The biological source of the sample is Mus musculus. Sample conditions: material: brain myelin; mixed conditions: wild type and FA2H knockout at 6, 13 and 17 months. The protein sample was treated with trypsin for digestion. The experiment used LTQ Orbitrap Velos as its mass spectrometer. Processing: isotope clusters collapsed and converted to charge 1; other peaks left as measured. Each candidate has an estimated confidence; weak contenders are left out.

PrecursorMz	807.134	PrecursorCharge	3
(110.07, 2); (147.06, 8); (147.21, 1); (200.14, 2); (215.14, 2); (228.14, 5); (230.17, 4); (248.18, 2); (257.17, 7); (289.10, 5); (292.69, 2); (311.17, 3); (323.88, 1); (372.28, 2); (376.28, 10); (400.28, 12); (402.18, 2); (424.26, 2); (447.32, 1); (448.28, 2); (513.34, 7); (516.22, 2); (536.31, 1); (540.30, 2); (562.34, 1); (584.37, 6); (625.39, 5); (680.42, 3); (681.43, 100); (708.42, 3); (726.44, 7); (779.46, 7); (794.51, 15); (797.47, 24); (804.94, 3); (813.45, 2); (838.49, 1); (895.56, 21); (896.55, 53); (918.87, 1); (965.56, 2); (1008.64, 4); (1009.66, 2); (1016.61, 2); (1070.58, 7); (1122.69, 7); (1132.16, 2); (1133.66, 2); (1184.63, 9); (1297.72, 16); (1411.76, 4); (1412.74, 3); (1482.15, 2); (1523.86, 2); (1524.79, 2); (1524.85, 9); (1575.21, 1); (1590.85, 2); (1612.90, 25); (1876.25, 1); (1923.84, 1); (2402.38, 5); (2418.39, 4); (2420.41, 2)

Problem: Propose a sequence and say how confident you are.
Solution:
  (tmt)-GLPQTAVC(pam)NLNITLPAHK(tmt), probability 0.99

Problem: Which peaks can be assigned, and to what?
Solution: 681.43 y4; 896.55 b7; 797.47 b6; 895.56 y6; 1297.72 b10; 794.51 y5; 400.28 b2; 376.28 y1; 1184.63 b9; 1524.85 b12; 779.46 b6-18; 513.34 y2; 257.17 y2^2; 1122.69 y8; 1070.58 b8; 726.44 b5; 584.37 y3; 228.14 int(NL); 289.10 int(C(pam)N); 625.39 b4; 1411.76 b11; 230.17 cleaved tag; 1008.64 y7; 708.42 b5-18; 402.18 int(C(pam)NL); 448.28 y6^2; 200.14 int(NL-28); 292.69 y3^2; 215.14 int(IT); 372.28 a2; 1523.86 y11; 110.07 immonium H